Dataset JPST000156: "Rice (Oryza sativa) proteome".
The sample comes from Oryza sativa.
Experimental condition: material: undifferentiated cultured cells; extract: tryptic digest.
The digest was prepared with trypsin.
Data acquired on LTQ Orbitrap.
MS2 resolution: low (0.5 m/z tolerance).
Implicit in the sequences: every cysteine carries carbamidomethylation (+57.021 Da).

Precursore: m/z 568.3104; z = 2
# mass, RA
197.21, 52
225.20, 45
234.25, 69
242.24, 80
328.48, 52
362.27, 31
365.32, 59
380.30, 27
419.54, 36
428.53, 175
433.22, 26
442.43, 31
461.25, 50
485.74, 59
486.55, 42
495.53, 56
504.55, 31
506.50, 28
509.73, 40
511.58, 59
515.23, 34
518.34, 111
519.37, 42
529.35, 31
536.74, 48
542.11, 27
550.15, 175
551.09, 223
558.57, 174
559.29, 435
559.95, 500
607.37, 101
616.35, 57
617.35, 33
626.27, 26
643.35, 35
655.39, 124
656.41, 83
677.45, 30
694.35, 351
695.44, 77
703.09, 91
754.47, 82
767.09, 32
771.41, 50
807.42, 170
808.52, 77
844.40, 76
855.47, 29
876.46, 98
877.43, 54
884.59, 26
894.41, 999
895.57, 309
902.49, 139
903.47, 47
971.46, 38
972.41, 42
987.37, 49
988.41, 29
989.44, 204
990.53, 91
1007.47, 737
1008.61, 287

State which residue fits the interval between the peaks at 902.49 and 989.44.
The separation is 86.95, consistent with serine (S) at residue mass 87.03.

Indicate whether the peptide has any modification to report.
Negative.

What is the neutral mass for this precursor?
1134.606 Da. Working: subtract the proton mass 1.00728 from the m/z, then multiply by 2.

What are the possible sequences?
KLSLSNQMSK
Conf.: 99%
Next best: n/a

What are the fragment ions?
234.25	y2+
365.32	y3+
607.37	y5+
694.35	y6+
807.42	y7+
894.41	y8+
1007.47	y9+
242.24	b2+
442.43	b4+
529.35	b5+
643.35	b6+
771.41	b7+
902.49	b8+
989.44	b9+
876.46	y8-H2O+
225.20	b2-NH3+
626.27	b6-NH3+
754.47	b7-NH3+
971.46	b9-H2O+
972.41	b9-NH3+
559.29	p-H2O++
695.44	y6+ isotope
808.52	y7+ isotope
895.57	y8+ isotope
903.47	b8+ isotope
1008.61	y9+ isotope

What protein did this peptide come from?
Structural maintenance of chromosomes protein (OsJ_37035, B9GEI0), residues 840 to 849 (not unique: other genes encoding it, 1).

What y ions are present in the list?
y2, y3, y5, y6, y7, y8 and y9.